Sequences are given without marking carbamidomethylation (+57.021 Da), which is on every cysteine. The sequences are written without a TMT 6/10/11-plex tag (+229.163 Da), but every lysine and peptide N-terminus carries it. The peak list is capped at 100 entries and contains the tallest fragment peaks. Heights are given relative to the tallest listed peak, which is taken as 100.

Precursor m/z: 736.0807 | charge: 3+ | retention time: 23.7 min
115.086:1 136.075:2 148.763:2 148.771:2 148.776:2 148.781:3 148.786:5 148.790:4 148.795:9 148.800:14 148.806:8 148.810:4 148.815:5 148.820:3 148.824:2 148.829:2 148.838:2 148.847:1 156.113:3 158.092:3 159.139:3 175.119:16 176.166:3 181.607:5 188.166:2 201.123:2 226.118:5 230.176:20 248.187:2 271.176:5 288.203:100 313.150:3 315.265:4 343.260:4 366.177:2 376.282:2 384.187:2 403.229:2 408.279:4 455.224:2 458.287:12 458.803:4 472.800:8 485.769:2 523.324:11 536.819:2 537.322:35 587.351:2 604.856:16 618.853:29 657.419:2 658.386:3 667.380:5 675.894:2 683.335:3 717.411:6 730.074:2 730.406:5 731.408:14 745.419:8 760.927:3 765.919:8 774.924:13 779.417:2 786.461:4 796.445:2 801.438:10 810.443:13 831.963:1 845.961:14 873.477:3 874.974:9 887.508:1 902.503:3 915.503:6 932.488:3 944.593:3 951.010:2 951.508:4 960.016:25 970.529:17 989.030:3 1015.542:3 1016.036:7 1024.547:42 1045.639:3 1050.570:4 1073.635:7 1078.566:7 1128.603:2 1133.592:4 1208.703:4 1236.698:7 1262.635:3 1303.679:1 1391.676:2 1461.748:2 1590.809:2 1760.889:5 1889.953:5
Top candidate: IDKEEYPQSAAIDLR - 0.99
PTMs: only the fixed ones | Backbone bonds with an ion: 14 of 14 | Order taken from the database: none
Ions assigned: 175.119: y1, 288.203: y2, 403.229: y3, 587.351: y5, 658.386: y6, 745.419: y7, 873.477: y8, 970.529: y9, 485.769: y9++, 1133.592: y10, 1262.635: y11, 1391.676: y12, 874.974: y13++, 932.488: y14++, 343.260: b1, 458.287: b2, 408.279: b3++, 944.593: b4, 472.800: b4++, 1073.635: b5, 537.322: b5++, 1236.698: b6, 618.853: b6++, 667.380: b7++, 731.408: b8++, 774.924: b9++, 810.443: b10++, 845.961: b11++, 902.503: b12++, 960.016: b13++, 158.092: y1-NH3, 271.176: y2-NH3, 765.919: b9-H2O++, 801.438: b10-H2O++, 951.010: b13-H2O++, 951.508: b13-NH3++, 315.265: a1, 1045.639: a5, 1208.703: a6, 730.074: parent-H2O+++, 730.406: parent-NH3+++, 226.118: internal-PQ, 313.150: internal-PQS, 384.187: internal-PQSA, 455.224: internal-PQSAA, 779.417: internal-KEEY, 136.075: imm(Y)

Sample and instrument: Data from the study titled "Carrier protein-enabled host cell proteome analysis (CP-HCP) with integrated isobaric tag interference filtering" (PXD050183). Species: Escherichia coli. Recorded for this sample: strain: DH5-alpha; material: cell lysate digest; medium: LB broth. Protease used: trypsin. MS2 spectra: HCD, acquired on Orbitrap Fusion.